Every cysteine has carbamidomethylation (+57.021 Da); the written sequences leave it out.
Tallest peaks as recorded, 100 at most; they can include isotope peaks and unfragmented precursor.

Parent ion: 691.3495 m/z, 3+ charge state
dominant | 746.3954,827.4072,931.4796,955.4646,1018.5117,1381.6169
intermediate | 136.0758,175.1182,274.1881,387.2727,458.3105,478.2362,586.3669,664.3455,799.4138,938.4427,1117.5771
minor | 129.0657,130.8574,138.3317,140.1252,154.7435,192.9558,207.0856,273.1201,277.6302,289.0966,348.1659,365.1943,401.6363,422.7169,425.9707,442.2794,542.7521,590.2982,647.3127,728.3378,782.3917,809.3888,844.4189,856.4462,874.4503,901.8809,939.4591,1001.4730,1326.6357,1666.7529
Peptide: QVHLEGYQVSGQCQALVR [very high, 99%]
Mods: only the fixed ones
Formula: C88H142N28O28S
Calculated mass: 2071.0269 Da
Mass error: -0.1 ppm
Matched intensity: 84%
Precursor neutral mass: 2071.027 Da
Order taken from the database: Q1-H3, L4-G6
Interpreted peaks: 136.0758 (imm. Y), 175.1182 (y1), 273.1201 (SGQ internal), 274.1881 (y2), 289.0966 (QC internal), 348.1659 (b3-NH3), 365.1943 (b3), 387.2727 (y3), 458.3105 (y4), 478.2362 (b8^2), 586.3669 (y5), 590.2982 (b5-NH3), 647.3127 (b6-NH3), 664.3455 (b6), 746.3954 (y6), 799.4138 (a7), 809.3888 (b7-H2O), 827.4072 (b7), 874.4503 (y7), 931.4796 (y8), 938.4427 (b8-NH3), 955.4646 (b8), 1001.4730 (y9-NH3), 1018.5117 (y9), 1117.5771 (y10), 1326.6357 (b12)

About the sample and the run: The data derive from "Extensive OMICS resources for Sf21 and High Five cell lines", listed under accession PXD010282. Organisms in this study: Spodoptera frugiperda and Trichoplusia ni. Sample details: strain: High Five; material: cells; extract: tryptic peptides, high pH reversed-phase prefractionated; method: MaxQuant Andromeda peak list, HCD FTMS. Protease used: trypsin. Multiply charged fragments may be listed at their singly charged m/z, since the data were charge-deconvoluted.